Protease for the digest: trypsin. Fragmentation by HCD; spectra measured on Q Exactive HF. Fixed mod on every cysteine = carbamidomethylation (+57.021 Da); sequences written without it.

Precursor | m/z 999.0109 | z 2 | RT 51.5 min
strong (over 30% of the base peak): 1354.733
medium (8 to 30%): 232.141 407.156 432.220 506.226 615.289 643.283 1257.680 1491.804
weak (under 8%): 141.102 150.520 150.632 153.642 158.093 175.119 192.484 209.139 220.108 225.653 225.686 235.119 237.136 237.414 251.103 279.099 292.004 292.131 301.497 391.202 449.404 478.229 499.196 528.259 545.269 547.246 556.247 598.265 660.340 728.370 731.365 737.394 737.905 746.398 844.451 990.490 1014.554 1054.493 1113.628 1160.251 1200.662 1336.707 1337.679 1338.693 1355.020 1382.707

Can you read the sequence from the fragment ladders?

Precursor at m/z 999.0109 and 2+, hence neutral mass 1996.007 Da.

y ladder from the C-terminus, baseline water + proton = 19.018:
y1 175.119: +156.101 = R
y2 232.141: +57.022 = G
y4 432.220: +200.079 = a gap that could be A + E
y5 547.246: +115.026 = D
y6 660.340: +113.094 = L/I
y7 731.365: +71.025 = A
y8 844.451: +113.086 = L/I
y10 1014.554: +170.103 = a gap that could be A + V, or G + L/I
y11 1113.628: +99.074 = V
y12 1200.662: +87.034 = S
y13 1257.680: +57.018 = G
y14 1354.733: +97.053 = P
y15 1491.804: +137.071 = H
Step from the last y ion to MH+: 505.21 = an unassigned stretch

b-ion series, N-terminus onward, starting at 1.007 (a proton):
b2 279.099: +278.092 = a gap that could be D + Y, or F + M, or M + M(+15.99)
b3 407.156: +128.057 = Q
b4 506.226: +99.070 = V
b5 643.283: +137.057 = H
b(n) 1054.493: +411.210 = an unassigned stretch
b(n) 1337.679: +283.186 = an unassigned stretch

The complement of y 1014.554 lies 71.03 from b 1054.493: A
The complement of y 844.451 lies 99.08 from b 1054.493: V

Reading, N- to C-terminus: [gap 278.092]QVHPGSVAVLALD[gap 200.079]GR (unresolved stretches are given as masses). Read L as L or I.

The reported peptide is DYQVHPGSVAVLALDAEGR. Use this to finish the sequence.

DY accounts for the 278.092 gap (calc. 278.090).
AE accounts for the 200.079 gap (calc. 200.080).
The peptide's calculated mass is 1996.001 Da.

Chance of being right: 99%
Peak assignments:
175.119 → y1
232.141 → y2
432.220 → y4
547.246 → y5
660.340 → y6
731.365 → y7
844.451 → y8
1014.554 → y10
1113.628 → y11
1200.662 → y12
1257.680 → y13
1354.733 → y14
1491.804 → y15
746.398 → y15++
279.099 → b2
407.156 → b3
506.226 → b4
643.283 → b5
1054.493 → b10
1337.679 → b13
158.093 → y1-NH3
1336.707 → y14-H2O
737.394 → y15-H2O++
251.103 → a2
478.229 → a4
615.289 → a5
990.490 → parent-NH3++
209.139 → int(VH-CO)
235.119 → int(HP)
237.136 → int(VH)
292.131 → int(YQ)
528.259 → int(YQVH)
1338.693 → b13 iso1